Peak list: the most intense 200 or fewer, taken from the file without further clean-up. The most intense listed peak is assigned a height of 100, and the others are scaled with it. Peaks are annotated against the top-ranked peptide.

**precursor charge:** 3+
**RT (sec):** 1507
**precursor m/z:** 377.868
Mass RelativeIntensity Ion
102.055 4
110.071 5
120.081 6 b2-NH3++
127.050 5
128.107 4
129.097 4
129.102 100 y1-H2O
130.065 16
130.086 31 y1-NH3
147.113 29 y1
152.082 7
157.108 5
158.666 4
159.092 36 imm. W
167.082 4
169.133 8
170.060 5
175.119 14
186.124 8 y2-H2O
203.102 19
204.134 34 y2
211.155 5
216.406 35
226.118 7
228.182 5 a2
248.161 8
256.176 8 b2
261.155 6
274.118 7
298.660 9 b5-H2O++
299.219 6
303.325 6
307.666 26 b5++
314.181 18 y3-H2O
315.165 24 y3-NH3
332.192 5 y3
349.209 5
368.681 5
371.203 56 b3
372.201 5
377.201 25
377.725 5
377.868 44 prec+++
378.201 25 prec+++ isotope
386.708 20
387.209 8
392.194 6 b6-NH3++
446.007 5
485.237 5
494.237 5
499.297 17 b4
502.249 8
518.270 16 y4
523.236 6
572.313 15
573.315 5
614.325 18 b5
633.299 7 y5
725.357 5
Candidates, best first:
1. RVDKDWQGK - secure
PTMs: none; Source protein: FAD-dependent pyridine nucleotide-disulphide oxidoreductase (NAMH_0806, B9L9A1); Measured neutral mass: 1130.582 Da; Order not fixed by the main ion series: R1-V2

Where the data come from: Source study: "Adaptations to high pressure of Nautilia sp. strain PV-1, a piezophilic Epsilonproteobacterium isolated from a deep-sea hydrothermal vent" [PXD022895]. The biological source of the sample is Nautilia sp. PV-1. The sample: strain: PV-1; material: cells; genome: NZ_CP026530. The protein sample was treated with trypsin for digestion. MS/MS acquired on Q Exactive HF.